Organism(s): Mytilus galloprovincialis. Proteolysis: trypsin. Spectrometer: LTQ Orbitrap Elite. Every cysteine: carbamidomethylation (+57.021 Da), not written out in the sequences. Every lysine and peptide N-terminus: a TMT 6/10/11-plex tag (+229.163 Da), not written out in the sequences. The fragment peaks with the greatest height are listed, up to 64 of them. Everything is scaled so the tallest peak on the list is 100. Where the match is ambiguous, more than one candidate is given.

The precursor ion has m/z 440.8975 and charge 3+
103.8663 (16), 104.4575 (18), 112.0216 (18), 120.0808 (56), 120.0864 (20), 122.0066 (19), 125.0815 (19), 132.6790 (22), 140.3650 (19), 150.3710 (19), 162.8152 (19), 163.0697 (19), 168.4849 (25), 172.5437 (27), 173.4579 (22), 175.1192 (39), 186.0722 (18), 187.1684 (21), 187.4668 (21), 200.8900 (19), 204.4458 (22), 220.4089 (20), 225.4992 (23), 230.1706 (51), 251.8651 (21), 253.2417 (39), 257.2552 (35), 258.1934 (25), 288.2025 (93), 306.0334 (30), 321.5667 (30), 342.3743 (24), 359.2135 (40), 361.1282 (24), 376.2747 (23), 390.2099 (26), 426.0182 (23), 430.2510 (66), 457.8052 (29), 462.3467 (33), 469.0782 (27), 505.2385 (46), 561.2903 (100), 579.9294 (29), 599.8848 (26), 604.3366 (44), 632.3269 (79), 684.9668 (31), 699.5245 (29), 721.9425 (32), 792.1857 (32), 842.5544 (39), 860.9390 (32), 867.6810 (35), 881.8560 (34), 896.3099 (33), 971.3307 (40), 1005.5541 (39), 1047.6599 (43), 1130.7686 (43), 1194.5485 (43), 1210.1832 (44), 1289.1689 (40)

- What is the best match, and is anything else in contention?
  EAMAAIDNTR
Match probability: 0.99

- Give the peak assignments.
  561.2903 -> b3; 632.3269 -> b4; 430.2510 -> b2; 230.1706 -> whole tag; 505.2385 -> y4; 604.3366 -> a4; 359.2135 -> b1; 175.1192 -> y1; 390.2099 -> y3

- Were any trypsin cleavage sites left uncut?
  Count: 0.